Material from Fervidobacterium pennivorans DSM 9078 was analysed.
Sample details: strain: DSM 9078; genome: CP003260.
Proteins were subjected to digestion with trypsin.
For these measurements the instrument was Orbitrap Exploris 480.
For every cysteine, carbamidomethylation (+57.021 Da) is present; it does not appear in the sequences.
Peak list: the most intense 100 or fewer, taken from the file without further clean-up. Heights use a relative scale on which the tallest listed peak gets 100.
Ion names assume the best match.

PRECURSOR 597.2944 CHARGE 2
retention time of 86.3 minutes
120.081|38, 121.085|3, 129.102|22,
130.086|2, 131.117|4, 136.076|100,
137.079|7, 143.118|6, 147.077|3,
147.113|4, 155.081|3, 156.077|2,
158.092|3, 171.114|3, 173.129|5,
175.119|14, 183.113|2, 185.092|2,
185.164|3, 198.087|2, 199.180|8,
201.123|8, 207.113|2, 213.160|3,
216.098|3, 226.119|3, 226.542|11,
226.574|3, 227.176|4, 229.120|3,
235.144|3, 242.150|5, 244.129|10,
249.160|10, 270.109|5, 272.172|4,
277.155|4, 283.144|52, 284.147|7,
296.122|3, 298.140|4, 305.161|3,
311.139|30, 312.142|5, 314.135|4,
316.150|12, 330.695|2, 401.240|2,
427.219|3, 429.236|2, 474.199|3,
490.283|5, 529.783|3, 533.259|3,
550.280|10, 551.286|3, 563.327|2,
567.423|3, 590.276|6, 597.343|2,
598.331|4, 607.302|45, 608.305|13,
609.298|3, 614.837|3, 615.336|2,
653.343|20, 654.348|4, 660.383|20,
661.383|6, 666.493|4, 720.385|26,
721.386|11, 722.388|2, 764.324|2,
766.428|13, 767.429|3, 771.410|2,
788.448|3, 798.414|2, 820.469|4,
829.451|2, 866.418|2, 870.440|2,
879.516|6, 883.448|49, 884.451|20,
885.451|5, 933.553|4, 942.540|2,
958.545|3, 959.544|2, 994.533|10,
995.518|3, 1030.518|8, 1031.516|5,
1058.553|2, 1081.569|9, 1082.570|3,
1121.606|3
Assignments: y1 at 175.119; y4 at 550.280; y5 at 607.302; y6 at 720.385; y7 at 883.448; y8 at 1030.518; b2 at 311.139; b3 at 474.199; y1-NH3 at 158.092; y2-NH3 at 305.161; y4-NH3 at 533.259; y5-NH3 at 590.276; y7-NH3 at 866.418; a2 at 283.144; internal-IG-CO at 143.118; internal-GP at 155.081; internal-IG at 171.114; internal-YI-CO at 249.160; internal-YI at 277.155; F immonium at 120.081; Y immonium at 136.076; F immonium isotope at 121.085; Y immonium isotope at 137.079; a2 isotope at 284.147; b2 isotope at 312.142; y4 isotope at 551.286; y5 isotope at 608.305; y6 isotope at 721.386; y6 2nd isotope at 722.388; y7 isotope at 884.451; y7 2nd isotope at 885.451; y8 isotope at 1031.516
Possible sequences:
1. YFYIGPMFR 0.99
Modifications: none
Error: +0.3 ppm
Protein's organism: Fervidobacterium pennivorans
Probable second peptide in the scan: LSDLLYIMAR/2 at m/z 597.83, with b2 at 201.123; b3 at 316.150; b4 at 429.236; y4 at 490.283; y5 at 653.343; y6 at 766.428; y7 at 879.516; y8 at 994.533; y9 at 1081.569